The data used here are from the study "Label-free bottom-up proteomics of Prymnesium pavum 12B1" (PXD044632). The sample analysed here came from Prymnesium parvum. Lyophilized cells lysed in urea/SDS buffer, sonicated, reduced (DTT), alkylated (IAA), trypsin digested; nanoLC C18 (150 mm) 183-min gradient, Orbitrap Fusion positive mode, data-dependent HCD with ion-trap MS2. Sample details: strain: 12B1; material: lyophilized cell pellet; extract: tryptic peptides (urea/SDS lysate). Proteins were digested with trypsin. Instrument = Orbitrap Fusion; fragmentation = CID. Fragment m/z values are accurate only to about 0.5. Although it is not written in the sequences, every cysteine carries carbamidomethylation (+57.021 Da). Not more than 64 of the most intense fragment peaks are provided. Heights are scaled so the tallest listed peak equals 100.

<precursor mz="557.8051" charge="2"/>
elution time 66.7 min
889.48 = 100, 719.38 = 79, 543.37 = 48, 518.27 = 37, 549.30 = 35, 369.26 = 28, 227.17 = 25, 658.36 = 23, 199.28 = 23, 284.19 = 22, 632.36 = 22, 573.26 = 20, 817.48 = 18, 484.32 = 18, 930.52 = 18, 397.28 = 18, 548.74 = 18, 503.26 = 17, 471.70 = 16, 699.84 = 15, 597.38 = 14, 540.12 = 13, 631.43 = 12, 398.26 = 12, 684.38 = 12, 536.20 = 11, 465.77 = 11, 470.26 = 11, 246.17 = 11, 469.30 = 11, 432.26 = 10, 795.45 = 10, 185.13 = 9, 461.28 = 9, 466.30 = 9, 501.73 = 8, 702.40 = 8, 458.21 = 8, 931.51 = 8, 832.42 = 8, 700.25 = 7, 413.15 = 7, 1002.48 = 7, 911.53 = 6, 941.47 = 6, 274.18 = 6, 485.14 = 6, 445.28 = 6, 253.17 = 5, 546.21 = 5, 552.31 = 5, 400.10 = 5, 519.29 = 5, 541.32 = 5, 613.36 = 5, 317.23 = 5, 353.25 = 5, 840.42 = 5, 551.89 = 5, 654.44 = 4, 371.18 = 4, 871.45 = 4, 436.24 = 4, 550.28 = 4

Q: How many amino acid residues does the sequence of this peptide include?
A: The peptide is 12 residues long.

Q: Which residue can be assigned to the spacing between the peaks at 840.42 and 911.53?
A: Delta = 71.11; match: alanine (A) (residue mass 71.04).

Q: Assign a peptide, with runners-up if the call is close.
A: LAIDALGGEAGK (confidence 0.99)

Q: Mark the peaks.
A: 518.27 -> y6, 549.30 -> p-H2O++, 817.48 -> y9, 484.32 -> b5, 930.52 -> y10, 597.38 -> b6, 631.43 -> y7, 684.38 -> y8-H2O, 465.77 -> y10++, 185.13 -> b2, 461.28 -> y5, 466.30 -> b5-H2O, 702.40 -> y8, 931.51 -> y10 isotope, 413.15 -> b4, 911.53 -> b10, 485.14 -> b5 isotope, 519.29 -> y6 isotope, 613.36 -> y7-H2O, 840.42 -> b9, 654.44 -> b7

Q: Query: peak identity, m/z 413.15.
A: mz=413.15; ion=b4; description=the first 4 residues (LAID), charge 1+

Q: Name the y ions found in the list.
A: y5, y6, y7, y8, y9 and y10.